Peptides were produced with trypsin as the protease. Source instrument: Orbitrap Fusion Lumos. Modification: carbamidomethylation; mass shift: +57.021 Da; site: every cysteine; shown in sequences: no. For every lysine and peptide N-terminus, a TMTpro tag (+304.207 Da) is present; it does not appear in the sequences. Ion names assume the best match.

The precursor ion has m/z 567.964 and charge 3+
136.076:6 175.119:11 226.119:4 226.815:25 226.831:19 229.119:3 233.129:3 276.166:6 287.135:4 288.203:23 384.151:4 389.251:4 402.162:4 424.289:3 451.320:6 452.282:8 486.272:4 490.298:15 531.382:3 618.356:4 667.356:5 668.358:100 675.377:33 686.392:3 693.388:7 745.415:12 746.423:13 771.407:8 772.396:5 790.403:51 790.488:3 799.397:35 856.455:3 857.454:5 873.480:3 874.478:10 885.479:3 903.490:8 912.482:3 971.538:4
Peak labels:
668.358 b3
790.403 y7
799.397 b4
675.377 y6
490.298 y4
175.119 y1
771.407 a4
452.282 b1
903.490 y8
276.166 y2
772.396 y7-H2O
287.135 int. GQT
618.356 y5
402.162 int. DGQT
389.251 y3
229.119 int. ID
424.289 a1
885.479 y8-H2O
912.482 b5
Likeliest peptide: FTDMIDGQTITR
Confidence in the match: confident
PTMs: only the fixed ones; Calculated monoisotopic mass: 1700.8728 Da